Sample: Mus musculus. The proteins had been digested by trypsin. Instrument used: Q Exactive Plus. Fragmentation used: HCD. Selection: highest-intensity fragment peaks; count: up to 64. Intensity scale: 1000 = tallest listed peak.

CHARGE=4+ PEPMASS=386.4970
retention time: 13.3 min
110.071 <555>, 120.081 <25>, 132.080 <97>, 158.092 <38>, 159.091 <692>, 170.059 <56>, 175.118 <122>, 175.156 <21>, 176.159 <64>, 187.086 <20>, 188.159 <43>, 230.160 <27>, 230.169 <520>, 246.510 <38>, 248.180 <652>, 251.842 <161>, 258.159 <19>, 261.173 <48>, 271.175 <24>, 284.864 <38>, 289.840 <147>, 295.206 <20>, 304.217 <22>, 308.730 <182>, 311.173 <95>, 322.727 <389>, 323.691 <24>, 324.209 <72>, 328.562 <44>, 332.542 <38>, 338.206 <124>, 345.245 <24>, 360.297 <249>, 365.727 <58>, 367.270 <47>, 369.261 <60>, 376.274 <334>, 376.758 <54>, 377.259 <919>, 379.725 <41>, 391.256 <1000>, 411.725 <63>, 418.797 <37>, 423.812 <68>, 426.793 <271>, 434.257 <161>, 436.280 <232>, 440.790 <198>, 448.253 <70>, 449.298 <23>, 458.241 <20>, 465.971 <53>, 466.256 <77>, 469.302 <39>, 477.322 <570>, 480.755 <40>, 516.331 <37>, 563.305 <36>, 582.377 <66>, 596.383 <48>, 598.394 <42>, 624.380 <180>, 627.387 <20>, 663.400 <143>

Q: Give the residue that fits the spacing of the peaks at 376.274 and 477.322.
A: The two peaks differ by 101.048; this matches threonine (T), residue mass 101.048.

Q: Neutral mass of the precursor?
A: The calculation (m/z − 1.00728) × 4 returns 1541.959 Da.

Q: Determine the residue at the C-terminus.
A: Residue: lysine (K).

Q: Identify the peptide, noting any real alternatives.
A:
  (tmt)-GK(tmt)HVWTK(tmt) (95%)

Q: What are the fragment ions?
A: 110.071 (imm H), 159.091 (imm W), 230.160 (y2-18^2), 230.169 (cleaved tag), 261.173 (b3^3), 322.727 (b2^2), 323.691 (y3-17^2), 376.274 (y1), 391.256 (b3^2), 440.790 (b4^2), 477.322 (y2), 663.400 (y3)

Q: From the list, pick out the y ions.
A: y1, y2 and y3.